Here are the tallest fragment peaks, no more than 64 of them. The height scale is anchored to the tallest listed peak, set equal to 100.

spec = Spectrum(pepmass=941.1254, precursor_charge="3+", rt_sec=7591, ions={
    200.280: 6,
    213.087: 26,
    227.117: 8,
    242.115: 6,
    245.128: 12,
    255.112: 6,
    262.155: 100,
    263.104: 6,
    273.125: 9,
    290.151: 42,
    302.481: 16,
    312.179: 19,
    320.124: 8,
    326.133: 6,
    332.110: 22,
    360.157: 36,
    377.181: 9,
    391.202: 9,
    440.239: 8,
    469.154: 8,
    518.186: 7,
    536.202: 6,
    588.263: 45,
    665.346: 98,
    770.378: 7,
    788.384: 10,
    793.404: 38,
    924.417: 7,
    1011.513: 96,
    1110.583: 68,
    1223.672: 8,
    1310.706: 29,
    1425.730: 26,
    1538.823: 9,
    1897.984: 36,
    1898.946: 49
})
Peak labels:
213.087,internal PD
262.155,a2
263.104,internal DF
290.151,b2
312.179,y2
320.124,internal DFG
332.110,internal SED
360.157,internal PDF
377.181,b3
440.239,y3
665.346,y5
793.404,y6
924.417,b8
1011.513,y8
1110.583,y9
1223.672,y10
1310.706,y11
1425.730,y12
1538.823,y13
1897.984,y16
Best candidate: W(kyn)VSEDFGVPDFLDSLVAFQPQQHR - fairly high
Chemical formula: C129H185N33O39
Error: +1.3 ppm
Bond coverage: 13 of 23
Neutral mass: 2820.354 Da

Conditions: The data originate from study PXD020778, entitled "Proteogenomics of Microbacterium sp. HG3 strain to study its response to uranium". Species: Microbacterium sp. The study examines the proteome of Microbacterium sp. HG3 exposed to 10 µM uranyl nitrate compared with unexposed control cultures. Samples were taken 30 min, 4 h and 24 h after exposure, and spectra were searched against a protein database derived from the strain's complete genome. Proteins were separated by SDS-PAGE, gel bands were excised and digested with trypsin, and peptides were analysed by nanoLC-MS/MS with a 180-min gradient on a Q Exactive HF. Experimental condition: strain: HG3. The digesting enzyme was trypsin. Instrument = Q Exactive HF.